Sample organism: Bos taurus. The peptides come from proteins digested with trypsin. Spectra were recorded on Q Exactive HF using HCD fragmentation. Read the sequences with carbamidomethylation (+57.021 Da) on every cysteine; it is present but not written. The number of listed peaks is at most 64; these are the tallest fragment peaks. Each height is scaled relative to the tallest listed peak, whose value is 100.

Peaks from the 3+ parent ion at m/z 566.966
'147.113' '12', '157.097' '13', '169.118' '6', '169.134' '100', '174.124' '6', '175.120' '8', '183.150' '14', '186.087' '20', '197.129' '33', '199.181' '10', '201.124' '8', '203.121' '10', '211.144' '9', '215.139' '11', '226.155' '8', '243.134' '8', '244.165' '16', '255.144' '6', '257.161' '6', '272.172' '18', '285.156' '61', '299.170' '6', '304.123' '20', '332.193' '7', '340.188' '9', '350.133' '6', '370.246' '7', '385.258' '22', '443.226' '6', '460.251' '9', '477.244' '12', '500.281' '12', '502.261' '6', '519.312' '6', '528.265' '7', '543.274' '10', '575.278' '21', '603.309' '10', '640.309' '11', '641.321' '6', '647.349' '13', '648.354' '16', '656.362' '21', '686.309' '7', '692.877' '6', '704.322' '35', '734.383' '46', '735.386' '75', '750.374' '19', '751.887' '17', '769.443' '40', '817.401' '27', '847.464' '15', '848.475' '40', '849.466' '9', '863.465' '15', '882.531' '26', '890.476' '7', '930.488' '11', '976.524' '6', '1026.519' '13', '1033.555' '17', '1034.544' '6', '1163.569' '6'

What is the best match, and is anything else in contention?
PVPLEHYLFTGNSPK, 98%

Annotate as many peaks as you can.
147.11  y1 +K
244.17  y2 +P
502.26  y5 +GNS
603.31  y6 +T
750.37  y7 +F
863.47  y8 +L
1026.52  y9 +Y
1163.57  y10 +H
751.89  y13++ +PLE
197.13  b2 +PV
226.16  y2-H2O
157.10  y3-H2O++
169.13  a2
340.19  int. PLE
477.24  int. PLEH
640.31  int. PLEHY

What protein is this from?
SKI2 subunit of superkiller complex (SKIC2, A0ABI0P467), residues 484 to 498.

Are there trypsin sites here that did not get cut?
No site was missed.

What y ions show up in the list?
y1, y2, y5, y6, y7, y8, y9, y10 and y13.

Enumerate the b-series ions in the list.
b2.